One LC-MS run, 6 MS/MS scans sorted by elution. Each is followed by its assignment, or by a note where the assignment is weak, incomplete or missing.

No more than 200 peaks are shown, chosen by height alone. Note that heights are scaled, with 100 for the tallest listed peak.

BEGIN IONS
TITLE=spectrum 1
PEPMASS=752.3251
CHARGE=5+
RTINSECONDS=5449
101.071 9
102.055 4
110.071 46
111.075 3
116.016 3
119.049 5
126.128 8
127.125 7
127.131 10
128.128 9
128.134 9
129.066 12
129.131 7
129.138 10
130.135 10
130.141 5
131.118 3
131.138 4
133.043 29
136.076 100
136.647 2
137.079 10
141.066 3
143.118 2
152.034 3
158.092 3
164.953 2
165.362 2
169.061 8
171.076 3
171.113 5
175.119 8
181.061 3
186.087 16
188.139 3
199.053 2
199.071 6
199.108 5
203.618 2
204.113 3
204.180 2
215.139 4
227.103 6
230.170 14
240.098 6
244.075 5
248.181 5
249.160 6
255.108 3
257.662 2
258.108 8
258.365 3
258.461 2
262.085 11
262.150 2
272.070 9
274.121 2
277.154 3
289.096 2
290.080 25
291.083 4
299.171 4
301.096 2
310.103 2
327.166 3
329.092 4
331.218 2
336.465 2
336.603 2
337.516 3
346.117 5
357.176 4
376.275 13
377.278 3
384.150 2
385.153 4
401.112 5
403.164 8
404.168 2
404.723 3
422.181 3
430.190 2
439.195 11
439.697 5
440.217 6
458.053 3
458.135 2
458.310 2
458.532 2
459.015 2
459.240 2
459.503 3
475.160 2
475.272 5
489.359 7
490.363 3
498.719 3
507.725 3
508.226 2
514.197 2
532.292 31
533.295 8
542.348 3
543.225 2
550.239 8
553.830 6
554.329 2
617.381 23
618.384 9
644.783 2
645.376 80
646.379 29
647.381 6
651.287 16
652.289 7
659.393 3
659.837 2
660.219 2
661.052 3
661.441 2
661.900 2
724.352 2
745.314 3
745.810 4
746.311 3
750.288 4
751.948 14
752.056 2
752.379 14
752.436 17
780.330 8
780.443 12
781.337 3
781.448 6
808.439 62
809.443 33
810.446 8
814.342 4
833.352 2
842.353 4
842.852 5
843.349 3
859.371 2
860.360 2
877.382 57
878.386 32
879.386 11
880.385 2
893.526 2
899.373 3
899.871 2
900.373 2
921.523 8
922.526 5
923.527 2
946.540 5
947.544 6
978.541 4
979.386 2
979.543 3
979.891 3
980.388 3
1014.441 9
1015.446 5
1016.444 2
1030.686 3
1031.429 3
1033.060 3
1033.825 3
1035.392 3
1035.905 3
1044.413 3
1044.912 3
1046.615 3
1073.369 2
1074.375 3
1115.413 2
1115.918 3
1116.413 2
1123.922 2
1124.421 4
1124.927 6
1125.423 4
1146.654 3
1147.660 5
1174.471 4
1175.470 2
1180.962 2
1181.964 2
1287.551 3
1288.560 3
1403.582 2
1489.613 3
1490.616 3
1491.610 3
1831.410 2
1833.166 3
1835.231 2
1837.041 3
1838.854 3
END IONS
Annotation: 175.119 y1 | 262.150 y2 | 422.181 y3 | 550.239 y5 | 651.287 y6 | 780.330 y7 | 877.382 y8 | 439.195 y8 2+ | 1014.441 y9 | 507.725 y9 2+ | 1174.471 y10 | 1287.551 y11 | 1489.613 y13 | 745.314 y13 2+ | 842.353 y15 2+ | 1124.421 y19 2+ | 1180.962 y20 2+ | 331.218 b1 | 475.272 b3 | 532.292 b4 | 645.376 b5 | 808.439 b6 | 921.523 b7 | 978.541 b8 | 158.092 y1-NH3 | 404.168 y3-H2O | 859.371 y8-H2O | 860.360 y8-NH3 | 430.190 y8-H2O 2+ | 498.719 y9-H2O 2+ | 833.352 y15-H2O 2+ | 1035.392 y18-H2O 2+ | 1115.413 y19-H2O 2+ | 617.381 a5 | 780.443 a6 | 893.526 a7 | 129.066 internal-GA | 143.118 internal-GL-CO | 171.113 internal-GL | 186.087 internal-GQ | 199.108 internal-PE-CO | 227.103 internal-PE | 249.160 internal-LY-CO | 262.085 internal-C[+57.0215]E-CO | 272.070 internal-C[+57.0215]E-H2O | 274.121 internal-LC[+57.0215] | 277.154 internal-LY | 289.096 internal-QC[+57.0215] | 290.080 internal-C[+57.0215]E | 299.171 internal-LGQ | 346.117 internal-GQC[+57.0215] | 385.153 internal-C[+57.0215]EL-H2O | 403.164 internal-C[+57.0215]EL | 475.160 internal-GQC[+57.0215]E | 101.071 Imm-Q | 102.055 Imm-E | 110.071 Imm-H | 133.043 Imm-C(cam) | 136.076 Imm-Y | 230.170 whole tag | 126.128 reporter ion | 127.125 reporter ion | 127.131 reporter ion | 128.128 reporter ion | 128.134 reporter ion | 129.131 reporter ion | 129.138 reporter ion | 130.135 reporter ion | 130.141 reporter ion | 131.138 reporter ion | 111.075 Imm-H 13C | 137.079 Imm-Y 13C | 291.083 internal-C[+57.0215]E 13C | 439.697 y8 2+ 13C | 508.226 y9 2+ 13C | 533.295 b4 13C | 618.384 a5 13C | 646.379 b5 13C | 647.381 b5 13C2 | 652.289 y6 13C | 745.810 y13 2+ 13C | 746.311 y13 2+ 13C2 | 781.337 y7 13C | 781.448 a6 13C | 809.443 b6 13C | 810.446 b6 13C2 | 842.852 y15 2+ 13C | 843.349 y15 2+ 13C2 | 878.386 y8 13C | 879.386 y8 13C2 | 880.385 y8 13C3 | 922.526 b7 13C | 923.527 b7 13C2 | 979.543 b8 13C | 1015.446 y9 13C | 1016.444 y9 13C2 | 1115.918 y19-H2O 2+ 13C | 1116.413 y19-H2O 2+ 13C2 | 1124.927 y19 2+ 13C | 1125.423 y19 2+ 13C2 | 1175.470 y10 13C | 1288.560 y11 13C | 1490.616 y13 13C | 1491.610 y13 13C2
Possible sequences:
1) [+229.1629]-TGSGLYLGQC[+57.0215]ELC[+57.0215]EC[+57.0215]N[+0.9840]GHSDLC[+57.0215]HPETGAC[+57.0215]SR via the M+2 peak (confidence 65%)
2) [+229.1629]-TGSGLYLGQC[+57.0215]ELC[+57.0215]EC[+57.0215]NGHSDLC[+57.0215]HPETGAC[+57.0215]SR via the M+3 peak (confidence 25%)
Protein: Basement membrane-specific heparan sulfate proteoglycan core protein (Hspg2, Q05793)

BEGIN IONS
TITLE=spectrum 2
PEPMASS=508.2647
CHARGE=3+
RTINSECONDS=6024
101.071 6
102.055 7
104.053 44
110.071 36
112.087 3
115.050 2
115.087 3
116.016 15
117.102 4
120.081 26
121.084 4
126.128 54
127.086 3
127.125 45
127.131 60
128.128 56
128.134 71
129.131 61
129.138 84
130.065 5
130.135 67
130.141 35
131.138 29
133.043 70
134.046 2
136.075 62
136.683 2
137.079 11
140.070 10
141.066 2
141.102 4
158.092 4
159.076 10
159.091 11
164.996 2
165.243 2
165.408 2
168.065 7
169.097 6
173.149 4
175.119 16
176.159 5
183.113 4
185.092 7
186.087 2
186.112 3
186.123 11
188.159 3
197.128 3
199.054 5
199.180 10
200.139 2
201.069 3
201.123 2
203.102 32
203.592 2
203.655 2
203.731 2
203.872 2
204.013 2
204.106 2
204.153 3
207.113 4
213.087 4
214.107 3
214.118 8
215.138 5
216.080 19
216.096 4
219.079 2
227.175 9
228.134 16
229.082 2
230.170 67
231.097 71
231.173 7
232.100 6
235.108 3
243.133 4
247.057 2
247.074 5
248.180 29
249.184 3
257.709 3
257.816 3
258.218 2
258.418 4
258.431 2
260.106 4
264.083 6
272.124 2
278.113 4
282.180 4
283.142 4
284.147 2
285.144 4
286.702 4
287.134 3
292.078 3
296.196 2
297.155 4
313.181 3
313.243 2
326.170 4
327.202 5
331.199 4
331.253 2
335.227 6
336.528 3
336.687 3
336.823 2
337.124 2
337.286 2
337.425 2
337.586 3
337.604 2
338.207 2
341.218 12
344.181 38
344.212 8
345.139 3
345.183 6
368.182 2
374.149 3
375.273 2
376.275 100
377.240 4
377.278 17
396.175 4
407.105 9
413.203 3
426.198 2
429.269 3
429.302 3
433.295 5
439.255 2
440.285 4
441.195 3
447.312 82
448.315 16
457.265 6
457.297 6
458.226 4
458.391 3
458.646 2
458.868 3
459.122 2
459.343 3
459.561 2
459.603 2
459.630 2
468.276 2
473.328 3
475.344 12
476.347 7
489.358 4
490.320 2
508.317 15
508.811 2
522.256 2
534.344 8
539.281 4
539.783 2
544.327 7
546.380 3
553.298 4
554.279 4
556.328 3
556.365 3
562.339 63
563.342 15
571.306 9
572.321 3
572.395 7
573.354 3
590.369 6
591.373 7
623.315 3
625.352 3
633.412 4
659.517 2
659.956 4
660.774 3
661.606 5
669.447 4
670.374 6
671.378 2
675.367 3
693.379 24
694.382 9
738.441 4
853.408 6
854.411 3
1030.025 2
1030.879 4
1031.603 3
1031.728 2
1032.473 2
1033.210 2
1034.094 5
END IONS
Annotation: 376.275 y1 | 447.312 y2 | 562.339 y3 | 693.379 y4 | 853.408 y5 | 231.097 b2 | 344.181 b3 | 457.265 b4 | 571.306 b5 | 670.374 b6 | 429.302 y2-H2O | 544.327 y3-H2O | 675.367 y4-H2O | 213.087 b2-H2O | 326.170 b3-H2O | 439.255 b4-H2O | 553.298 b5-H2O | 554.279 b5-NH3 | 203.102 a2 | 429.269 a4 | 186.123 internal-NV-CO | 199.180 internal-LL-CO | 200.139 internal-LN-CO | 214.118 internal-NV | 215.138 internal-EL-CO | 219.079 internal-MD-CO | 227.175 internal-LL | 228.134 internal-LN | 243.133 internal-EL | 247.074 internal-MD | 260.106 internal-VC[+57.0215] | 264.083 internal-C[+57.0215]M-CO | 292.078 internal-C[+57.0215]M | 327.202 internal-LNV | 341.218 internal-LLN | 374.149 internal-NVC[+57.0215] | 407.105 internal-C[+57.0215]MD | 440.285 internal-LLNV | 102.055 Imm-E | 104.053 Imm-M | 133.043 Imm-C(cam) | 230.170 whole tag | 126.128 reporter ion | 127.125 reporter ion | 127.131 reporter ion | 128.128 reporter ion | 128.134 reporter ion | 129.131 reporter ion | 129.138 reporter ion | 130.135 reporter ion | 130.141 reporter ion | 131.138 reporter ion | 134.046 Imm-C(cam) 13C | 231.173 whole tag 13C | 232.100 b2 13C | 345.183 b3 13C | 377.278 y1 13C | 448.315 y2 13C | 563.342 y3 13C | 671.378 b6 13C | 694.382 y4 13C | 854.411 y5 13C
Possible sequences:
1) TELLNVC[+57.0215]MDAK[+229.1629] (confidence 99%)
Formula: C61[13C]4H112N15[15N]O21S2 | Calculated mass: 1521.7734 Da | Precursor error: -0.7 ppm | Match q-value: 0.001 | Protein: Folate receptor alpha (Folr1, P35846)

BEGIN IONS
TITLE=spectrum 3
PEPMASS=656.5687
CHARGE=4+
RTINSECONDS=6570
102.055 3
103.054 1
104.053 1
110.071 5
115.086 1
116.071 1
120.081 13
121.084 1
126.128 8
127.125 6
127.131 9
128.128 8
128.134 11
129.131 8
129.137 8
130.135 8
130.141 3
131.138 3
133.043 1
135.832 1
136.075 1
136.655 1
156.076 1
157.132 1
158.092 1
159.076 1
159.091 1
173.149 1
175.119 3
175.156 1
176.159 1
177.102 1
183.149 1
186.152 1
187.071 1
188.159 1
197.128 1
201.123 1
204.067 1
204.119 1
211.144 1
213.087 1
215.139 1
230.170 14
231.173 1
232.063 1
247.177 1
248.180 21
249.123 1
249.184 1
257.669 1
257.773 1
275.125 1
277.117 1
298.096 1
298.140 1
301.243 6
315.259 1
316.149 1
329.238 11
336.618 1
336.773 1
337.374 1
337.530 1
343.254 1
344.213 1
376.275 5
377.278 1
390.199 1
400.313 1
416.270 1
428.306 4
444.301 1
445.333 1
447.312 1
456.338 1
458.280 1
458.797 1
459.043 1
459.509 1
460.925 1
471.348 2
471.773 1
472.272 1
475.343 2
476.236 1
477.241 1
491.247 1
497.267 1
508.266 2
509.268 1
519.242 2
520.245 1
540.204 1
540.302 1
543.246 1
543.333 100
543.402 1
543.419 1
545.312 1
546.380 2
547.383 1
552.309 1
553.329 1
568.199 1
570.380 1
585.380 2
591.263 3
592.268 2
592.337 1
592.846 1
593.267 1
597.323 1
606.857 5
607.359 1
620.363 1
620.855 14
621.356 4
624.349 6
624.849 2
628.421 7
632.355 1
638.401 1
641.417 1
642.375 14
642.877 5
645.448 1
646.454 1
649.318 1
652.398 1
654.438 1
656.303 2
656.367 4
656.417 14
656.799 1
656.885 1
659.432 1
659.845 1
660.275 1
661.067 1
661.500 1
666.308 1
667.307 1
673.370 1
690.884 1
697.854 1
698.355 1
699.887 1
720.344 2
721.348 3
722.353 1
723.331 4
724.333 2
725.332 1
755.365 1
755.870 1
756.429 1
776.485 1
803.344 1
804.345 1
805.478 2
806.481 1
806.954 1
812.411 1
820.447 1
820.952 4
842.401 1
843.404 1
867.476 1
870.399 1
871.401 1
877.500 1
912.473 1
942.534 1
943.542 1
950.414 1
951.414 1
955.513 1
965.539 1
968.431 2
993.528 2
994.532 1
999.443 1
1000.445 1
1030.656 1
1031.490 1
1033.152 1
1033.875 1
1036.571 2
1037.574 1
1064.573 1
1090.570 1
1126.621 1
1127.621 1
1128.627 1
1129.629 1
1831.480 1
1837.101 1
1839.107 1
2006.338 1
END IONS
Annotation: 376.275 y1 | 475.343 y2 | 546.380 y3 | 645.448 y4 | 805.478 y5 | 942.534 y6 | 471.773 y6 2+ | 540.302 y7 2+ | 697.854 y10 2+ | 755.365 y11 2+ | 390.199 b1 | 519.242 b2 | 666.308 b3 | 723.331 b4 | 870.399 b5 | 999.443 b6 | 628.421 y4-NH3 | 491.247 a2 | 842.401 a5 | 102.055 Imm-E | 110.071 Imm-H | 120.081 Imm-F | 133.043 Imm-C(cam) | 230.170 whole tag | 126.128 reporter ion | 127.125 reporter ion | 127.131 reporter ion | 128.128 reporter ion | 128.134 reporter ion | 129.131 reporter ion | 129.137 reporter ion | 130.135 reporter ion | 130.141 reporter ion | 131.138 reporter ion | 121.084 Imm-F 13C | 231.173 whole tag 13C | 377.278 y1 13C | 472.272 y6 2+ 13C | 520.245 b2 13C | 547.383 y3 13C | 646.454 y4 13C | 667.307 b3 13C | 698.355 y10 2+ 13C | 724.333 b4 13C | 725.332 b4 13C2 | 755.870 y11 2+ 13C | 806.481 y5 13C | 843.404 a5 13C | 871.401 b5 13C | 943.542 y6 13C | 1000.445 b6 13C
Possible sequences:
1) [+229.1629]-C[+57.0215]EFGFELDADEHHC[+57.0215]VAVK[+229.1629] via the M+2 peak (confidence 99%)
Formula: C109[13C]8H175N27[15N]2O35S2 | Calculated mass: 2620.2456 Da | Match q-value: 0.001 | Protein: Low-density lipoprotein receptor-related protein 2 (Lrp2, A2ARV4)

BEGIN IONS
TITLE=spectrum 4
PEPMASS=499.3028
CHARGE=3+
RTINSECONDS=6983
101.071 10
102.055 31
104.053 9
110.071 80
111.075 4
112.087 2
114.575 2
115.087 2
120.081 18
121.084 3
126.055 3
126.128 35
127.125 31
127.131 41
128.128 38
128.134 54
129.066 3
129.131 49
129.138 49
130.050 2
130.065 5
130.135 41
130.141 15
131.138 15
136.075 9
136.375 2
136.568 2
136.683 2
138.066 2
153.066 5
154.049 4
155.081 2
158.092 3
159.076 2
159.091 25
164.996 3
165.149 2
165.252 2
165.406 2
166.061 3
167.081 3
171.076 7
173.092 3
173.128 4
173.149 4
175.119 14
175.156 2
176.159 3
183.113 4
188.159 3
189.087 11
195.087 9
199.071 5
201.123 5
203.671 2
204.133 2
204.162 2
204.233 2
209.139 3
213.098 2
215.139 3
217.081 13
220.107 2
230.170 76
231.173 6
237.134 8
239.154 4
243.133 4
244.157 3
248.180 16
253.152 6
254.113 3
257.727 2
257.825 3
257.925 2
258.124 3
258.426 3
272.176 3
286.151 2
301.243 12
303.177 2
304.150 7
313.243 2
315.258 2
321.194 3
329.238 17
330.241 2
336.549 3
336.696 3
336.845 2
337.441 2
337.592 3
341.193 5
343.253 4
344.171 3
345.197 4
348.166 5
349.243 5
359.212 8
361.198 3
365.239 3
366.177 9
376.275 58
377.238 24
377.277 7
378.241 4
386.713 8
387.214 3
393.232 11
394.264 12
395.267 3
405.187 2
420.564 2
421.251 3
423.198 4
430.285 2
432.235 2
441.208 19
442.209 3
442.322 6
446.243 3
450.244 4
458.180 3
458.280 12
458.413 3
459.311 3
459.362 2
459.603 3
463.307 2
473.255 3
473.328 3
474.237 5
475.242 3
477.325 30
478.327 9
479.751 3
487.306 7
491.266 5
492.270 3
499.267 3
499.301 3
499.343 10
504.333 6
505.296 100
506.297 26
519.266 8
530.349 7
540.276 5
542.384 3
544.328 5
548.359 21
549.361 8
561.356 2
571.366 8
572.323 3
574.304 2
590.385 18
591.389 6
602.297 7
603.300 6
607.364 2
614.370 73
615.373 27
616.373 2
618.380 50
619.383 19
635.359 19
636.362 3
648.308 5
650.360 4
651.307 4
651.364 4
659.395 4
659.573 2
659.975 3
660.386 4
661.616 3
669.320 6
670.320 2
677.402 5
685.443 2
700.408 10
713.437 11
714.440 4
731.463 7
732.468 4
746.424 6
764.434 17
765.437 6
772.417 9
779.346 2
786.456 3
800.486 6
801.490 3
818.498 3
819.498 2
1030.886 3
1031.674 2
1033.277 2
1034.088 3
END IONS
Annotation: 376.275 y1 | 477.325 y2 | 548.359 y3 | 677.402 y4 | 764.434 y5 | 377.238 b1 | 505.296 b2 | 618.380 b3 | 731.463 b4 | 818.498 b5 | 459.311 y2-H2O | 530.349 y3-H2O | 659.395 y4-H2O | 746.424 y5-H2O | 800.486 b5-H2O | 349.243 a1 | 590.385 a3 | 101.071 Imm-Q | 102.055 Imm-E | 120.081 Imm-F | 230.170 whole tag | 126.128 reporter ion | 127.125 reporter ion | 127.131 reporter ion | 128.128 reporter ion | 128.134 reporter ion | 129.131 reporter ion | 129.138 reporter ion | 130.135 reporter ion | 130.141 reporter ion | 131.138 reporter ion | 121.084 Imm-F 13C | 231.173 whole tag 13C | 377.277 y1 13C | 378.241 b1 13C | 478.327 y2 13C | 506.297 b2 13C | 549.361 y3 13C | 591.389 a3 13C | 619.383 b3 13C | 732.468 b4 13C | 765.437 y5 13C | 801.490 b5-H2O 13C | 819.498 b5 13C
Possible sequences:
1) [+229.1629]-FQIISEATK[+229.1629] via the M+1 peak (confidence 99%)
Formula: C63[13C]8H117N13[15N]2O19 | Calculated mass: 1493.8859 Da | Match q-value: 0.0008 | Protein: Neutral alpha-glucosidase C (Ganc, Q8BVW0)

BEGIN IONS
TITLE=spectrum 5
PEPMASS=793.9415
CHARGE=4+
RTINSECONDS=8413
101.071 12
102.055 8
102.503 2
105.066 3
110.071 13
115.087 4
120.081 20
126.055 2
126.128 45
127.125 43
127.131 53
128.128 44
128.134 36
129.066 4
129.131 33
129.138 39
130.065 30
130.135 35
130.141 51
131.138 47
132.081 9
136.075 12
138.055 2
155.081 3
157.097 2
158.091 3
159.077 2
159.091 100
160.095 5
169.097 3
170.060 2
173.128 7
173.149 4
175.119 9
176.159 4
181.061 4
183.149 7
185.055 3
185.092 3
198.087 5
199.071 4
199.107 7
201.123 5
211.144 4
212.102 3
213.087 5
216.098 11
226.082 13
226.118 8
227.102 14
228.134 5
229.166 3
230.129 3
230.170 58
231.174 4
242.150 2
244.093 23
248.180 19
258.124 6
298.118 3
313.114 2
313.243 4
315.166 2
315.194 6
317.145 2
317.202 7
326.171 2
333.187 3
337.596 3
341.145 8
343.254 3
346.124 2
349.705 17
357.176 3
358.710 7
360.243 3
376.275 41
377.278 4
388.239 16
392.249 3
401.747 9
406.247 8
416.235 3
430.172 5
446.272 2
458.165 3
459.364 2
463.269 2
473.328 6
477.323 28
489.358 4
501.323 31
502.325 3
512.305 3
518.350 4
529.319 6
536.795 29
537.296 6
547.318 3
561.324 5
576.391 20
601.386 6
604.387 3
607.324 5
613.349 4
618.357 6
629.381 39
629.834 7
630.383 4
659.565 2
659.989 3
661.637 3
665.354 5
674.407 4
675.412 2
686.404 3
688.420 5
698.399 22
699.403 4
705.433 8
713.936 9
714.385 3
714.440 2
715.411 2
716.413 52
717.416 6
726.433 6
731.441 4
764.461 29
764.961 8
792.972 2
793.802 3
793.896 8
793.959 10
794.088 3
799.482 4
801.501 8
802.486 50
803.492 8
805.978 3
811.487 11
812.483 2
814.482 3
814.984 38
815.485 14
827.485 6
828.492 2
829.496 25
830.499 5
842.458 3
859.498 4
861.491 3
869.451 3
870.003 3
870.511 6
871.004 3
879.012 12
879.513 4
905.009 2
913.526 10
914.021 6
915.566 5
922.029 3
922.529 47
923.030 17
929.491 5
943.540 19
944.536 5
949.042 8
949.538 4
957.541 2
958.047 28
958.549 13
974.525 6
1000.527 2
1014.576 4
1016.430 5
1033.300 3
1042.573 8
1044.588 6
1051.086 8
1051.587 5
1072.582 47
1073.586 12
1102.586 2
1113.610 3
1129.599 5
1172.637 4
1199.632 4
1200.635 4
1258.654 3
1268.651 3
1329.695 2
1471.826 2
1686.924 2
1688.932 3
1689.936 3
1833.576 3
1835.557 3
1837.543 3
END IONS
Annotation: 376.275 y1 | 477.323 y2 | 576.391 y3 | 705.433 y4 | 802.486 y5 | 401.747 y5 2+ | 915.566 y6 | 713.936 y9 2+ | 764.461 y10 2+ | 814.984 y11 2+ | 879.012 y12 2+ | 922.529 y13 2+ | 958.047 y14 2+ | 1051.086 y15 2+ | 1172.637 y17 2+ | 317.202 b1 | 388.239 b2 | 501.323 b3 | 629.381 b4 | 716.413 b5 | 829.496 b6 | 943.540 b7 | 1072.582 b8 | 1258.654 b9 | 1329.695 b10 | 1129.599 b17 2+ | 805.978 y11-H2O 2+ | 870.003 y12-H2O 2+ | 913.526 y13-H2O 2+ | 949.042 y14-H2O 2+ | 1042.573 y15-NH3 2+ | 698.399 b5-H2O | 811.487 b6-H2O | 360.243 a2 | 473.328 a3 | 601.386 a4 | 688.420 a5 | 801.501 a6 | 1044.588 a8 | 159.077 internal-AS | 173.128 internal-SI-CO | 181.061 internal-TD[-18.0106]-H2O | 183.149 internal-LP-CO | 198.087 internal-QS-H2O | 199.071 internal-TD[-18.0106] | 199.107 internal-PE-CO | 201.123 internal-SI | 211.144 internal-LP | 216.098 internal-QS | 226.082 internal-NE-H2O | 227.102 internal-PE | 228.134 internal-IN | 230.129 internal-WA-CO | 242.150 internal-LQ | 244.093 internal-NE | 258.124 internal-WA | 315.166 internal-SIN | 317.145 internal-SQT | 326.171 internal-PEV | 357.176 internal-INE | 430.172 internal-NEW | 512.305 internal-D[-18.0106]GK[+229.1629] | 613.349 internal-TD[-18.0106]GK[+229.1629] | 101.071 Imm-Q | 102.055 Imm-E | 159.091 Imm-W | 230.170 whole tag | 126.128 reporter ion | 127.125 reporter ion | 127.131 reporter ion | 128.128 reporter ion | 128.134 reporter ion | 129.131 reporter ion | 129.138 reporter ion | 130.135 reporter ion | 130.141 reporter ion | 131.138 reporter ion | 160.095 Imm-W 13C | 231.174 whole tag 13C | 377.278 y1 13C | 502.325 b3 13C | 630.383 b4 13C | 699.403 b5-H2O 13C | 714.440 y9 2+ 13C | 717.416 b5 13C | 764.961 y10 2+ 13C | 803.492 y5 13C | 812.483 b6-H2O 13C | 815.485 y11 2+ 13C | 830.499 b6 13C | 879.513 y12 2+ 13C | 914.021 y13-H2O 2+ 13C | 923.030 y13 2+ 13C | 944.536 b7 13C | 949.538 y14-H2O 2+ 13C | 958.549 y14 2+ 13C | 1051.587 y15 2+ 13C | 1073.586 b8 13C
Possible sequences:
1) [+229.1629]-SALQSINEWASQTTD[-18.0106]GK[+229.1629]LPEVTK[+229.1629] (confidence 85%)
Formula: C132[13C]12H233N32[15N]3O44 | Calculated mass: 3171.7384 Da | Precursor error: -0.5 ppm | Protein: Serpin H1 (Serpinh1, P19324)

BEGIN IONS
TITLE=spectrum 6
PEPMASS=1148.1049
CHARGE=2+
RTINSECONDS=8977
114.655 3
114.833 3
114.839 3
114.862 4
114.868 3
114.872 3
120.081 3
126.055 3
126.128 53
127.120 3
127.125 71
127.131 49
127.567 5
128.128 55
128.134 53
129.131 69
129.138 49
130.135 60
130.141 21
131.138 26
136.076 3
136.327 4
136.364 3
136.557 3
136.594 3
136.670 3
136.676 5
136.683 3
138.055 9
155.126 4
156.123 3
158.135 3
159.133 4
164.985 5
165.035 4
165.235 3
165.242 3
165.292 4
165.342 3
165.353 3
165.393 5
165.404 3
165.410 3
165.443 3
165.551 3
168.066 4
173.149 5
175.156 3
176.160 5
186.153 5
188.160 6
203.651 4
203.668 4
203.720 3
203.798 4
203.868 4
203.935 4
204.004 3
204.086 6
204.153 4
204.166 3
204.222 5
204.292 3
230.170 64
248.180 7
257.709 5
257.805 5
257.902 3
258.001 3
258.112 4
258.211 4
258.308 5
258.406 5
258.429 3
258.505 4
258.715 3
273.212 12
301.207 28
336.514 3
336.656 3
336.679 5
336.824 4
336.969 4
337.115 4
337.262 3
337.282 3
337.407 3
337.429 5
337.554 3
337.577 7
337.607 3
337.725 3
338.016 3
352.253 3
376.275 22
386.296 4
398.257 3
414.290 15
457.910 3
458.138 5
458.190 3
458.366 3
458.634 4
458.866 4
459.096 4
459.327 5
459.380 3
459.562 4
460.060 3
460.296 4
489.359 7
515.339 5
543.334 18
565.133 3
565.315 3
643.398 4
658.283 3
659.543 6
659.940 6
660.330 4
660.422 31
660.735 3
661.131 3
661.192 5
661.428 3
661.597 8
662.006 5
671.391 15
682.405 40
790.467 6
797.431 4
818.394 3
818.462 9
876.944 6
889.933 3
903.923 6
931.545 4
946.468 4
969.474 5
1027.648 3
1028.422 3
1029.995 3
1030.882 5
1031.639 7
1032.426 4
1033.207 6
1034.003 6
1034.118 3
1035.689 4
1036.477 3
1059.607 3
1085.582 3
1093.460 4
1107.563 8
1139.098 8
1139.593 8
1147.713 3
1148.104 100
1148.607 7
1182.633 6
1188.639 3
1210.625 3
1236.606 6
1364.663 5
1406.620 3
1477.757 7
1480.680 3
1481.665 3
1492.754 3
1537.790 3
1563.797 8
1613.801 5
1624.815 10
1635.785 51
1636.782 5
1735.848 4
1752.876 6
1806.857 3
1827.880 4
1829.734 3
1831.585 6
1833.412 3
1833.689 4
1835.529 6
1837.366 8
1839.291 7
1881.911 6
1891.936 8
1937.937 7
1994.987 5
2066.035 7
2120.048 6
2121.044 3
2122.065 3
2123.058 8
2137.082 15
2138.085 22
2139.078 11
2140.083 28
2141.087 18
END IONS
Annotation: 376.275 y1 | 489.359 y2 | 660.422 y4 | 797.431 y5 | 1107.563 y7 | 1236.606 y8 | 1364.663 y9 | 1477.757 y10 | 1624.815 y11 | 1752.876 y12 | 876.944 y12 2+ | 1881.911 y13 | 1994.987 y14 | 301.207 b1 | 414.290 b2 | 543.334 b3 | 671.391 b4 | 818.462 b5 | 931.545 b6 | 1059.607 b7 | 1188.639 b8 | 1635.785 b11 | 1806.857 b13 | 643.398 y4-NH3 | 1735.848 y12-NH3 | 273.212 a1 | 386.296 a2 | 515.339 a3 | 790.467 a5 | 1139.098 p-H2O 2+ | 1148.104 p 2+ | 120.081 Imm-F | 136.076 Imm-Y | 230.170 whole tag | 126.128 reporter ion | 127.120 reporter ion | 127.125 reporter ion | 127.131 reporter ion | 128.128 reporter ion | 128.134 reporter ion | 129.131 reporter ion | 129.138 reporter ion | 130.135 reporter ion | 130.141 reporter ion | 131.138 reporter ion | 1139.593 p-H2O 2+ 13C | 1148.607 p 2+ 13C | 1636.782 b11 13C
Possible sequences:
1) [+229.1629]-ALEQFLQEYFDGNLK[+229.1629] plus a sodium ion in place of a proton (+21.982 Da), site not determined (confidence 90%)
Protein: Protein disulfide-isomerase A3 (Pdia3, P27773)

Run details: Source organism: Mus musculus. Lysis in urea, Lys-C/trypsin digestion, TMT10plex labelling, pooled, basic pH reverse-phase fractionation into 18 fractions, nanoLC-MS/MS on Q Exactive Plus, data-dependent acquisition. Sample details: material: primary lung fibroblasts; tmt channels: control, hypoosmotic, hyperosmotic, low temperature, high temperature (duplicates) mixed in one run. Proteolysis: trypsin. The peptide ions were fragmented by HCD.